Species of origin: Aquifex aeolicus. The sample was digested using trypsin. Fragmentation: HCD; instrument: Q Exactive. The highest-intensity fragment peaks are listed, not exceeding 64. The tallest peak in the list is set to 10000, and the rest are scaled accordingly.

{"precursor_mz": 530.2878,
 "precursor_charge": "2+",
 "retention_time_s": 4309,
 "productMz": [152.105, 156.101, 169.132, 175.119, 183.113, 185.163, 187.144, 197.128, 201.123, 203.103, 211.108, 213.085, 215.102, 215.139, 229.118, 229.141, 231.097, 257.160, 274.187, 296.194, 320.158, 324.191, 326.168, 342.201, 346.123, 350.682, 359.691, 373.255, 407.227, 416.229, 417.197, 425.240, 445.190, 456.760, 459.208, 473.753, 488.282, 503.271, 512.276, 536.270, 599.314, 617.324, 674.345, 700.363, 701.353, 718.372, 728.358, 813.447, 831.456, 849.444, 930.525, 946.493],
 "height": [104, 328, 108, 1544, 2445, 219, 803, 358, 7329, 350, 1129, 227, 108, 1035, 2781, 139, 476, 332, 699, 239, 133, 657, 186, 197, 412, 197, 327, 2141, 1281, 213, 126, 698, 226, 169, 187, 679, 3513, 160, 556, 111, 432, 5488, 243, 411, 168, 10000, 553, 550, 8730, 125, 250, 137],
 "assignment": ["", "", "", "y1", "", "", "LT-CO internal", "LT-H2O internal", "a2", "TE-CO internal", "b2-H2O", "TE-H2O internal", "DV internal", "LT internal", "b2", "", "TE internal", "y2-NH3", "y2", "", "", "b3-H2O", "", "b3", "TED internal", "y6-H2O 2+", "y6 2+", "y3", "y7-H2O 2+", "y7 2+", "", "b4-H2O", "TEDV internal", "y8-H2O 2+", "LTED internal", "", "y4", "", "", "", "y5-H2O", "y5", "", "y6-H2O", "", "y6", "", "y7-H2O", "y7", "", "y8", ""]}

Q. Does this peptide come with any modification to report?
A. No reportable modification.

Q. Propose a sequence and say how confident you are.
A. EVLTEDVVR
Assignment confidence: 0.99
Could also be: nothing close

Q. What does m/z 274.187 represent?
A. The ion y2 accounts for m/z 274.187: the last 2 residues (VR), charge 1+.

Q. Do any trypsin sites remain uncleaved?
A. Zero.

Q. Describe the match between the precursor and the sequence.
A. Using the theoretical m/z of 530.2877, one obtains an error of +0.2 ppm.

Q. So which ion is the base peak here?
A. The peak at m/z 718.372 belongs to y6, i.e. the last 6 residues (TEDVVR), charge 1+.